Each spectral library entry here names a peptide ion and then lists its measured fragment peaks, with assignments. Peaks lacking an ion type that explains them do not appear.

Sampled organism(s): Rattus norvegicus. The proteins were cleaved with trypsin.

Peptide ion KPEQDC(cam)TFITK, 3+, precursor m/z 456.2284
101.071 205 imm Q
102.055 164 imm E
116.071 208 y2-NH3++
120.081 590 imm F
129.103 999 y1-H2O
130.087 377 y1-NH3
133.043 198 imm C(cam)
147.113 407 y1
226.155 269 b2
248.161 771 y2
355.198 166 b3
361.245 226 y3
508.313 159 y4
598.284 170 b5
Estimated probability: 0.99